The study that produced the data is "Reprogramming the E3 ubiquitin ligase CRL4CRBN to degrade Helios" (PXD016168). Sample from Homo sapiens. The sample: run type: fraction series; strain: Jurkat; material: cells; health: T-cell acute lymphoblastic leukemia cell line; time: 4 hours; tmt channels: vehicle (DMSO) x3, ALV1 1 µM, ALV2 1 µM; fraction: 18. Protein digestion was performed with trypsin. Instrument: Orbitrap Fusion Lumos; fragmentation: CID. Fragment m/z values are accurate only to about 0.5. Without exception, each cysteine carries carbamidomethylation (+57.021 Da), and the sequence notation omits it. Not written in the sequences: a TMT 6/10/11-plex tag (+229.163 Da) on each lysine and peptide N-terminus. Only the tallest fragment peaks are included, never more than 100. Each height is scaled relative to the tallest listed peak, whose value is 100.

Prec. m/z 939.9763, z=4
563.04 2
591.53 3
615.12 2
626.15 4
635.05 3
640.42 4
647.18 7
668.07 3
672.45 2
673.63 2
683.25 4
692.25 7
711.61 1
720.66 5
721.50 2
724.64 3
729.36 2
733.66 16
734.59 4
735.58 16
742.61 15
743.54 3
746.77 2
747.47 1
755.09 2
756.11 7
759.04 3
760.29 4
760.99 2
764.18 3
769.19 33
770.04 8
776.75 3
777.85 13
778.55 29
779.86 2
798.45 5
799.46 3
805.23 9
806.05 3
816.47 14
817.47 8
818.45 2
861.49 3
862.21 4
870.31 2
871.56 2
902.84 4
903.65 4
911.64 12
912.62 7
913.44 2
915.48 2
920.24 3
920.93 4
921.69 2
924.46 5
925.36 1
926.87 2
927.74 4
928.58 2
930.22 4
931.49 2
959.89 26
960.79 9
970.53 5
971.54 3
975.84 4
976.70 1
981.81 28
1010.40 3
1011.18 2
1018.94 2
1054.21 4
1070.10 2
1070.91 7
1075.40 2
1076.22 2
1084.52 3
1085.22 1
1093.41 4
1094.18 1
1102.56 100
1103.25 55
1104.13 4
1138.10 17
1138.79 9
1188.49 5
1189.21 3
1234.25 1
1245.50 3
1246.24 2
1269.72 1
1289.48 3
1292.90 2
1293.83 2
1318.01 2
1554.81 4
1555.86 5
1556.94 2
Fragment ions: 805.23 y_11++; 1102.56 y_17++; 1138.10 y_18++ +A; 816.47 b_6+; 970.53 b_8+ +PG; 742.61 b_14++; 1554.81 b_15+ +A; 777.85 b_15++; 1103.25 b_22++; 769.19 b_15-H2O++; 959.89 b_19-H2O++ or y_14++; 817.47 b_6+ 13C; 971.54 b_8+ 13C; 1555.86 b_15+ 13C
Assignment: SHMSGSPGPGGSNTAPSTPVIGGSDKPGM(ox)EEK - very strong
PTMs: oxidation on M29
Chemical formula: C149[13C]12H261N40[15N]3O55S2
Monoisotopic mass: 3755.8703 Da
Precursor error: +1.5 ppm
Backbone bonds with an ion: 6 of 31
Source protein: Extended synaptotagmin-2 (ESYT2, A0FGR8)
Taxon: Homo sapiens
Precursor neutral mass: 3755.876 Da